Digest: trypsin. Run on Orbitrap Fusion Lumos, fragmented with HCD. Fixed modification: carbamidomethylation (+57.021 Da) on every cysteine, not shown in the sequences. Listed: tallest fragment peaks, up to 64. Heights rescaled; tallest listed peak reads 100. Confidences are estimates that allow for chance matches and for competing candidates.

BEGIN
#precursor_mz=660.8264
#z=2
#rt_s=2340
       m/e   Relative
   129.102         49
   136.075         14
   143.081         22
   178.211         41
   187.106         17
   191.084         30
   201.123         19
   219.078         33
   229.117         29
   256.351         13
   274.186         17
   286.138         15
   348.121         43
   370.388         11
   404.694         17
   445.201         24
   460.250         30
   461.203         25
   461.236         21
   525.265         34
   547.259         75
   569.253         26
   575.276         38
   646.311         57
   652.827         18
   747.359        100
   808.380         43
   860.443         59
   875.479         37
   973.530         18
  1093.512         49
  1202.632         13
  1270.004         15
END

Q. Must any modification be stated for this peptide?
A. Affirmative: deamidation on N8.

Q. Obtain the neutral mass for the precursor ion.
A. The calculation (m/z − 1.00728) × 2 returns 1319.638 Da.

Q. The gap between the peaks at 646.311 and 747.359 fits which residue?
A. The gap comes to 101.048. The residue that fits is threonine (T), residue mass 101.048.

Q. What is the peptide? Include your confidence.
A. SMELLTAN[Deamidated]GEVR, 95%

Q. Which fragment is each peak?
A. 191.084: a2; 201.123: int(EV-CO); 219.078: b2; 229.117: int(EV); 274.186: y2; 286.138: int(GEV); 348.121: b3; 460.250: y4; 461.203: b4; 575.276: y5; 646.311: y6; 747.359: y7; 860.443: y8; 973.530: y9

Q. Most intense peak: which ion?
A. Identity of m/z 747.359: y7 - the last 7 residues (TANGEVR), charge 1+.

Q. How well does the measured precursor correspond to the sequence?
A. Since the calculated m/z is 660.8268, the error works out to -0.7 ppm.

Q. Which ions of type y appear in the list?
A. y2, y4, y5, y6, y7, y8 and y9.

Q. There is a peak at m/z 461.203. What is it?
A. m/z 461.203: b4, the first 4 residues (SMEL), charge 1+.